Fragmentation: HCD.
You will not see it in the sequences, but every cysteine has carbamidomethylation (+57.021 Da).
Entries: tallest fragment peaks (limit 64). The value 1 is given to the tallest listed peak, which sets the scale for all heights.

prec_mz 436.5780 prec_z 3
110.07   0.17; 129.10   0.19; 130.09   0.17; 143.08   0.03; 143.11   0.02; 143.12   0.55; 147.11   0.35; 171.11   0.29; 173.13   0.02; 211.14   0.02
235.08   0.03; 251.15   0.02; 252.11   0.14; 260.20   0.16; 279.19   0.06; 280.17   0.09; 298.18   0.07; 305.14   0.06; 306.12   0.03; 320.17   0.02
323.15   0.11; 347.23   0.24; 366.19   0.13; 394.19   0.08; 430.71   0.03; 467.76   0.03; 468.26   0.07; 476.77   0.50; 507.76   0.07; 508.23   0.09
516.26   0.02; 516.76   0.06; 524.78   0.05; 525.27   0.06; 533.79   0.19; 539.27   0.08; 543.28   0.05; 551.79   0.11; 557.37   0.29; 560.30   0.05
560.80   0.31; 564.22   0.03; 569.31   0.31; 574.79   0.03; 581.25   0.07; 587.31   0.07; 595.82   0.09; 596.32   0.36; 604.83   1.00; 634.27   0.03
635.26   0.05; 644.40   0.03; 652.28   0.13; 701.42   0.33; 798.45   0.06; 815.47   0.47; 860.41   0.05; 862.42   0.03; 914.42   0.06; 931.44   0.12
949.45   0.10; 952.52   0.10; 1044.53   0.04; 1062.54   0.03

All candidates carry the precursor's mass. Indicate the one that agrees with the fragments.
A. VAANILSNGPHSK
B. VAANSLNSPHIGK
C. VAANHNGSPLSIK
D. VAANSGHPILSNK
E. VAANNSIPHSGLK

Answer: C
Number of matched b and y ions: 9 for A, 7 for B, 14 for C, 7 for D and 8 for E.

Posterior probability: 0.99
Annotated peaks:
mz,ion
110.07,immonium H
129.10,y1-18
130.09,y1-17
143.08,AA internal
143.12,a2
147.11,y1
171.11,b2
211.14,PL internal
252.11,NH internal
260.20,y2
279.19,y5^2
280.17,SPL-18 internal
298.18,SPL internal
323.15,ANH internal
347.23,y3
394.19,AANH internal
467.76,y9-18^2
468.26,y9-17^2
476.77,y9^2
524.78,y10-18^2
525.27,y10-17^2
533.79,y10^2
557.37,y5
560.30,y11-18^2
560.80,y11-17^2
569.31,y11^2
595.82,y12-18^2
596.32,y12-17^2
604.83,y12^2
644.40,y6
701.42,y7
798.45,y8-17
815.47,y8
952.52,y9